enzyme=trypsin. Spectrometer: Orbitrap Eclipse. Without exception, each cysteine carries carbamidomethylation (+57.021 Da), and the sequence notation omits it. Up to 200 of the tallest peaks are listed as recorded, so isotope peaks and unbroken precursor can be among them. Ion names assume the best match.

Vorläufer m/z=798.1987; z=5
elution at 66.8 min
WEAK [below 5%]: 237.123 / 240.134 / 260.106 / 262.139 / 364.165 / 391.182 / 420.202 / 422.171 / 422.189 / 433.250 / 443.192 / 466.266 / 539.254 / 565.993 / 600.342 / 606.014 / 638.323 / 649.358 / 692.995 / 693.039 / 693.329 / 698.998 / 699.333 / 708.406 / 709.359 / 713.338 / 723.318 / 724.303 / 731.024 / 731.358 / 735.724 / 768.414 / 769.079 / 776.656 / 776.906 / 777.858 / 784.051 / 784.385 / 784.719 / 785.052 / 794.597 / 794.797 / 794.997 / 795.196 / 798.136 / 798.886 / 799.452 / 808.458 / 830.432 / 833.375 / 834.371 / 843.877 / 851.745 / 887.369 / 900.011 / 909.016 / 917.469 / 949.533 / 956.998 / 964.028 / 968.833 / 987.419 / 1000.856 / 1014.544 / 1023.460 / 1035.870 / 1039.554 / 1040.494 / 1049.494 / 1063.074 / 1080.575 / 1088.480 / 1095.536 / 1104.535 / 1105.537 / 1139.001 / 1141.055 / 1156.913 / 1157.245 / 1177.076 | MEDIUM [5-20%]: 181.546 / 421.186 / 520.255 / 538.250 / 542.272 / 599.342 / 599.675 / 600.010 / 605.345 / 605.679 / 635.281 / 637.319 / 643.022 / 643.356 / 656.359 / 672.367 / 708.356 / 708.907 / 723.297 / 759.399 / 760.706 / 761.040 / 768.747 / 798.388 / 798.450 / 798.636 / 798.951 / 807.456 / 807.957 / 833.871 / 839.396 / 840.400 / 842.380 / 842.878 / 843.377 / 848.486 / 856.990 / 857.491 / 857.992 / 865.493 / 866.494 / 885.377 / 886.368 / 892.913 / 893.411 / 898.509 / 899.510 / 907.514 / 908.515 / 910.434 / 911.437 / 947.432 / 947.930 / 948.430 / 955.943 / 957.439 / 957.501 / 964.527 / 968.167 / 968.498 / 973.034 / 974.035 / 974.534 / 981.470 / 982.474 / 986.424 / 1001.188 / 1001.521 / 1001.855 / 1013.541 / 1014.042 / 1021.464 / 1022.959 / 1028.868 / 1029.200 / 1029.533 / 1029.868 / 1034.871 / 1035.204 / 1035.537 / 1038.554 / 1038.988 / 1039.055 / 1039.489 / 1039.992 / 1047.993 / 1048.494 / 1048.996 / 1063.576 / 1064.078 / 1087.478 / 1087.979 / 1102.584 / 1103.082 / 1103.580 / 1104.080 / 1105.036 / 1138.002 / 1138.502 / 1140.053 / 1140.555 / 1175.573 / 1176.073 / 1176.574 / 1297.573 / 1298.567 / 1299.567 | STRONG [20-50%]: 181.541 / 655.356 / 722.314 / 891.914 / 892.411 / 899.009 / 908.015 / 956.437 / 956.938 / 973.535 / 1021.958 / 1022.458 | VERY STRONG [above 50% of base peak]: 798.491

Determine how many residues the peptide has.
35 amino acid residues.

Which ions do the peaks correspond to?
364.17: y3
421.19: y4
422.19: y4 isotope
433.25: b7++
443.19: y8++
520.26: y5
542.27: b4
605.35: b16+++
605.68: b16+++ isotope
606.01: b16+++ 2nd isotope
635.28: y6
655.36: b5
656.36: b5 isotope
708.41: b12++
708.91: b12++ isotope
713.34: y13++
722.31: y7
723.32: y7 isotope
735.72: b19+++
768.75: b20+++
769.08: b20+++ isotope
777.86: y14++
794.60: p-H2O^5
794.80: p-NH3^5
795.00: p-NH3^5 isotope
795.20: p-NH3^5 2nd isotope
807.46: b14++
807.96: b14++ isotope
808.46: b14++ 2nd isotope
833.38: y15-H2O++
833.87: y15-NH3++
834.37: y15-NH3++ isotope
842.38: y15++
842.88: y15++ isotope
843.38: y15++ 2nd isotope
843.88: y15++ 3rd isotope
856.99: b15++
857.49: b15++ isotope
857.99: b15++ 2nd isotope
865.49: b7
866.49: b7 isotope
885.38: y8
891.91: y16++
892.41: y16++ isotope
892.91: y16++ 2nd isotope
893.41: y16++ 3rd isotope
898.51: b16-H2O++
899.01: b16-H2O++ isotope
899.51: b16-H2O++ 2nd isotope
900.01: b16-H2O++ 3rd isotope
907.51: b16++
908.02: b16++ isotope
908.52: b16++ 2nd isotope
909.02: b16++ 3rd isotope
947.43: y17-H2O++
947.93: y17-H2O++ isotope
948.43: y17-H2O++ 2nd isotope
956.44: y17++
956.94: y17++ isotope
957.44: y17++ 2nd isotope
964.03: b17-H2O++
964.53: b17-NH3++
968.17: b25+++
968.50: b25+++ isotope
968.83: b25+++ 2nd isotope
973.03: b17++
973.54: b17++ isotope
974.04: b17++ 2nd isotope
974.53: b17++ 3rd isotope
986.42: y9
987.42: y9 isotope
1001.19: b26+++
1001.52: b26+++ isotope
1001.86: b26+++ 2nd isotope
1021.96: y18++
1022.46: y18++ isotope
1022.96: y18++ 2nd isotope
1023.46: y18++ 3rd isotope
1034.87: b27+++
1035.20: b27+++ isotope
1035.54: b27+++ 2nd isotope
1035.87: b27+++ 3rd isotope
1038.55: b18++
1039.06: b18++ isotope
1039.55: b18++ 2nd isotope
1087.48: y19++
1087.98: y19++ isotope
1088.48: y19++ 2nd isotope
1103.08: b19++
1103.58: b19++ isotope
1104.08: b19++ 2nd isotope
1138.00: y20++
1138.50: y20++ isotope
1139.00: y20++ 2nd isotope
1297.57: y12
1298.57: y12 isotope
1299.57: y12 2nd isotope

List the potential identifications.
YQIHIPLPPKIDPTVTMMQ[+0.9840]VEEKPDVTYSDVGGCK (confidence 90%)

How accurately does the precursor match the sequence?
Theoretical m/z = 798.1976, thus error = +1.4 ppm.